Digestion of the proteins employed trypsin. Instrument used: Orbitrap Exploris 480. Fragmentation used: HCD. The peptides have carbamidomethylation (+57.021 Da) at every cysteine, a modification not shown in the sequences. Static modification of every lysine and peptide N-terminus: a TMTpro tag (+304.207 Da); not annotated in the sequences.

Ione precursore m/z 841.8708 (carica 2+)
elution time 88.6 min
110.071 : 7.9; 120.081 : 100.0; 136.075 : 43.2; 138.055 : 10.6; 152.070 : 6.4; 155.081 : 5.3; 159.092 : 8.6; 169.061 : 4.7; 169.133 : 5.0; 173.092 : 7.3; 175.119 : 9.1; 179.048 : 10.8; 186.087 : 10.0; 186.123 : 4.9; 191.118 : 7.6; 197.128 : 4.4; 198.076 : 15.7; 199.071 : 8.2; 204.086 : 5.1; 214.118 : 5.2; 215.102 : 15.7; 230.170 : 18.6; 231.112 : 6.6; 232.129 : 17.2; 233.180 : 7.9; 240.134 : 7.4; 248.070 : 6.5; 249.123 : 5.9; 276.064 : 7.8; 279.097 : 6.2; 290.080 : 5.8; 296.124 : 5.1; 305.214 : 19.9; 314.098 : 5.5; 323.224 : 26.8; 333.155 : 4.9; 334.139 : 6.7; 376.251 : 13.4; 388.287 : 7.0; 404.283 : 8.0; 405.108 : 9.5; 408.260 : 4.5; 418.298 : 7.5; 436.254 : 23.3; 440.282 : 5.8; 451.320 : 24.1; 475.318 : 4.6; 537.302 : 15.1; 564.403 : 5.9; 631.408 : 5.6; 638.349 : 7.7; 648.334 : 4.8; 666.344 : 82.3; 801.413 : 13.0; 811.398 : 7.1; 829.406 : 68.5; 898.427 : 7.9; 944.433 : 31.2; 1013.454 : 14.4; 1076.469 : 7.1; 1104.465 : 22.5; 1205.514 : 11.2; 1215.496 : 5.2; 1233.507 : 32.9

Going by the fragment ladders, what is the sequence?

The precursor, m/z 841.8708 with charge state 2+, has neutral mass 1681.727 Da.

b series from the N-terminal end, starting value H+ (1.007):
b1 436.254: +435.247 = M with the terminal +304.21
b2 537.302: +101.048 = T
b3 666.344: +129.042 = E
b4 829.406: +163.062 = Y
b5 944.433: +115.027 = D
b6 1104.465: +160.032 = C(+57.02)
b7 1233.507: +129.042 = E
Interval from the last b ion to the full peptide (MH+ less H2O): 431.22 = residues left unassigned

So far the sequence reads MTEYDCE<gap 431.22>, with masses in place of the unread parts.

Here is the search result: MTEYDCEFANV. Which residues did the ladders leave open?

The gap of 431.22 is FANV, calculated 431.217.
Peptide mass: 1681.729 Da (calculated).

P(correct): 99%
Assigned peaks:
| m/z | ion |
|---|---|
| 120.081 | imm F |
| 136.075 | imm Y |
| 186.087 | AN internal |
| 214.118 | y2-H2O |
| 215.102 | y2-NH3 |
| 232.129 | y2 |
| 248.070 | DC-CO internal |
| 276.064 | DC internal |
| 279.097 | YD internal |
| 290.080 | CE internal |
| 305.214 | whole tag |
| 333.155 | FAN internal |
| 405.108 | DCE internal |
| 408.260 | a1 |
| 436.254 | b1 |
| 537.302 | b2 |
| 638.349 | a3 |
| 648.334 | b3-H2O |
| 666.344 | b3 |
| 801.413 | a4 |
| 811.398 | b4-H2O |
| 829.406 | b4 |
| 944.433 | b5 |
| 1076.469 | a6 |
| 1104.465 | b6 |
| 1205.514 | a7 |
| 1215.496 | b7-H2O |
| 1233.507 | b7 |